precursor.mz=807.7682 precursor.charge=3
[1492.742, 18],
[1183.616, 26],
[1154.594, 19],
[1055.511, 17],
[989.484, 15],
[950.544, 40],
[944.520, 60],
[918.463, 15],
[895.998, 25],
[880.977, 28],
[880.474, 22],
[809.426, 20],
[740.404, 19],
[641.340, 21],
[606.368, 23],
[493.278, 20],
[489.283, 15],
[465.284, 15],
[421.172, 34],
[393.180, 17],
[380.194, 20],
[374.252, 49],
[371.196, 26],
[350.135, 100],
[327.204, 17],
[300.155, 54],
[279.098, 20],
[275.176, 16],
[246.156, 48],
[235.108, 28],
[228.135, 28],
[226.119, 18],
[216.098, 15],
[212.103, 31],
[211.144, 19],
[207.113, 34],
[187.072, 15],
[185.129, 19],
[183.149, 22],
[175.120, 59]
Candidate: AYDALPPGGALIVHESLIDDARK - 90%
PTMs: none | Calculated mass: 2420.2700 Da | Share of listed intensity explained: 46% | Bonds covered: 8 of 22 | From protein: Tetracenomycin polyketide synthesis 8-O-methyl transferase TcmO (tcmO, A0A0K2GC41) | Position in protein: 260-282 | Protein's organism: Nitrospira moscoviensis | Precursor neutral mass: 2420.283 Da
Matched peaks:
207.11	a2
212.10	internal-PGG
235.11	b2
300.16	internal-DAL
350.14	b3
374.25	y3
380.19	internal-PPGGA
393.18	a4
421.17	b4
489.28	y4
493.28	internal-PPGGAL
896.00	y17^2+
944.52	y18^2+
1183.62	y10

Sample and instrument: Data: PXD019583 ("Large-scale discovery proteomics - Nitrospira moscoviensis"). The specimen is from Nitrospira moscoviensis. The sample: strain: M-1; genome: NZ_CP011801.1; material: cells; medium: NOB mineral salts medium with nitrite; setting: membrane bioreactor, steady state; extract: membrane protein fraction (DDM solubilised). Proteins were cut into peptides with trypsin. Spectrometer: Q Exactive.